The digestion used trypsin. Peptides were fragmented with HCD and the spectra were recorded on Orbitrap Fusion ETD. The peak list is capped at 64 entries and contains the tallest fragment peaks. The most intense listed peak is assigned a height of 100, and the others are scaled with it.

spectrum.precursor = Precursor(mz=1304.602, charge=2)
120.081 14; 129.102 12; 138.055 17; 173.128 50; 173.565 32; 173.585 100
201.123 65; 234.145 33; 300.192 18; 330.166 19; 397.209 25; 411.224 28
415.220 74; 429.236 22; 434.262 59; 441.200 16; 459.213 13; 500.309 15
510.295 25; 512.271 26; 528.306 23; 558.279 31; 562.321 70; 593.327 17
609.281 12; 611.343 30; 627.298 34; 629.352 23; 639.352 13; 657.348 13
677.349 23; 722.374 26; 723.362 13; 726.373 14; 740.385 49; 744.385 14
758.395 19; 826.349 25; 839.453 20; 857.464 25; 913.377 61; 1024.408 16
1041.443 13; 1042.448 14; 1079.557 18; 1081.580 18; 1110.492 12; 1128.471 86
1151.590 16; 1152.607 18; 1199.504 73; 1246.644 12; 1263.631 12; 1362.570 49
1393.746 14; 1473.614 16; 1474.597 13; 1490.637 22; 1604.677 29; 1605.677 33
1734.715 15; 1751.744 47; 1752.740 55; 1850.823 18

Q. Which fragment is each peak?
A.
- y2 +SK, 234.145
- y4 +SL, 434.262
- y6 +GA, 562.321
- y7 +D, 677.349
- y8 +C(+45.99), 826.349
- y9 +S, 913.377
- y10 +Q, 1041.443
- y11 +S, 1128.471
- y12 +A, 1199.504
- y13 +Y, 1362.570
- y14 +Q, 1490.637
- y15 +N, 1604.677
- y16 +F, 1751.744
- y17 +V, 1850.823
- b2 +SI, 201.123
- b3 +V, 300.192
- b4 +D, 415.220
- b5 +I, 528.306
- b6 +T, 629.352
- b7 +E, 758.395
- b8 +V, 857.464
- b11 +FNQ, 1246.644
- y1-H2O, 129.102
- y10-NH3, 1024.408
- y14-NH3, 1473.614
- y16-NH3, 1734.715
- b4-H2O, 397.209
- b5-H2O, 510.295
- b6-H2O, 611.343
- b7-H2O, 740.385
- b8-H2O, 839.453
- a2, 173.128
- a5, 500.309
- int DIT, 330.166
- int VDIT, 429.236
- int DITE, 459.213
- immonium F, 120.081
- y10 isotope, 1042.448
- y15 isotope, 1605.677
- y16 isotope, 1752.740

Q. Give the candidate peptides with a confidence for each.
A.
- SIVDITEVFNQYASQSC(+45.99)DGASLSK (confidence 0.99)

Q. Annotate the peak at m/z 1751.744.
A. m/z: 1751.744 | Ion: y16 | Description: the last 16 residues (FNQYASQSCDGASLSK), charge 1+

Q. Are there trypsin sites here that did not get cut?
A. Zero.

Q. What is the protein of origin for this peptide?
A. Trichohyalin (Tchh, A0A0B4J1F9), residues 7 to 30.